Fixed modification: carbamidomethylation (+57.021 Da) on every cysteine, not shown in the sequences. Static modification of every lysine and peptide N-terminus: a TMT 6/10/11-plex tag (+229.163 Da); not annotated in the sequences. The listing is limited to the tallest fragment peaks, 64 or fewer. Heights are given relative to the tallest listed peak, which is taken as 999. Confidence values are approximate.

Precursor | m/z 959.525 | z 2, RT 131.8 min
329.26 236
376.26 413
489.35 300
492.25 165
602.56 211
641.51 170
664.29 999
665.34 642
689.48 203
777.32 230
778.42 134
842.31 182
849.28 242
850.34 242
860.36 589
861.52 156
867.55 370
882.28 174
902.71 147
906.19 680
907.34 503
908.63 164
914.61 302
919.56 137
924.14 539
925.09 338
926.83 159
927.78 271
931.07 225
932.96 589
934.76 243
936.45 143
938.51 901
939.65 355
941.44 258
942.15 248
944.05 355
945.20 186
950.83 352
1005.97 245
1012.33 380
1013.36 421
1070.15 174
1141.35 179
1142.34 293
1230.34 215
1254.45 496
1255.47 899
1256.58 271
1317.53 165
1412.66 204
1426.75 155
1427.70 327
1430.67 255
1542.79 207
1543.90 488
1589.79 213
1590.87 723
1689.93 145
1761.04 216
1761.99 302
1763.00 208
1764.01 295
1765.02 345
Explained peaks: 376.26 (y1) | 489.35 (y2) | 602.56 (y3) | 689.48 (y4) | 849.28 (y5) | 1012.33 (y6) | 1141.35 (y7) | 1254.45 (y8) | 1426.75 (y10) | 1589.79 (y11) | 329.26 (b1) | 492.25 (b2) | 664.29 (b4) | 777.32 (b5) | 906.19 (b6) | 1542.79 (b11) | 950.83 (p-H2O++) | 778.42 (b5 13C) | 907.34 (b6 13C)
ID: VYGDIEYCSIIK (99%)
Molecular formula: C82[13C]8H142N16[15N]2O25S; Calculated monoisotopic mass: 1917.0323 Da; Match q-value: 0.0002; Protein: RNA-binding protein 45 (RBM45, Q8IUH3); Position in protein: 142-153; Observed mass: 1917.035 Da; Residues the ladder does not order: G3-D4

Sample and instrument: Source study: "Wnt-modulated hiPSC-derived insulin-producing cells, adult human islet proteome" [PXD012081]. The sample is from Homo sapiens. Sample details: run type: fraction series; material: hiPSC-derived pancreatic endocrine cells and adult pancreatic islets (mixed in TMT pool); extract: basic pH reversed-phase peptide fraction. Enzymatic digestion was performed using trypsin. Instrument = Orbitrap Fusion; fragmentation = CID. Fragment m/z values are accurate only to about 0.5.